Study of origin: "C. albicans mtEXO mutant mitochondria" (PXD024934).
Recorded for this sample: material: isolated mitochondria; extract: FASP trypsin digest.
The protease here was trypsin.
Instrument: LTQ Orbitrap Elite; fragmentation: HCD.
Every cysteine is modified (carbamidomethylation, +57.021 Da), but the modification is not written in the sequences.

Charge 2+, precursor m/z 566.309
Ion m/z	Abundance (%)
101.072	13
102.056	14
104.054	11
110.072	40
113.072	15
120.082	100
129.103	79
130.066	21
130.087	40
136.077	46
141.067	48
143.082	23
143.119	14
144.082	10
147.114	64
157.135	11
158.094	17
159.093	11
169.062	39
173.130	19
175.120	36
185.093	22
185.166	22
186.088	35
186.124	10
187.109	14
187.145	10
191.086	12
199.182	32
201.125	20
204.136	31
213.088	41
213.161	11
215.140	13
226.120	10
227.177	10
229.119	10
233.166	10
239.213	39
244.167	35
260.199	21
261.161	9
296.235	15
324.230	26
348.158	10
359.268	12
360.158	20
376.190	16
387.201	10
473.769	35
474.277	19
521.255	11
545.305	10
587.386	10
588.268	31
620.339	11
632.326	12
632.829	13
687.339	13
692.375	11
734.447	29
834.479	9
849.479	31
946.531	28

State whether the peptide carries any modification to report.
None.

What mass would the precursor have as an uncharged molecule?
Using (m/z − 1.00728) × 2, the mass is 1130.603 Da.

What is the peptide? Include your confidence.
ANPDFLDVLK, very strong, 99%

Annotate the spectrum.
120.08,imm. F
129.10,y1-H2O
130.09,y1-NH3
147.11,y1
158.09,a2
169.06,b2-NH3
186.09,b2
260.20,y2
359.27,y3
360.16,internal PDF
376.19,internal DFL
473.77,y8^2
587.39,y5
588.27,internal PDFLD
687.34,internal PDFLDV
734.45,y6
849.48,y7
946.53,y8

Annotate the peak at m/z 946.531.
m/z 946.531 represents y8, namely the last 8 residues (PDFLDVLK), charge 1+.

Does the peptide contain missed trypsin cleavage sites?
Zero missed sites.

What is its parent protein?
mRNA-binding protein (CAALFM_C701030CA, A0A1D8PQQ7), residues 437 to 446.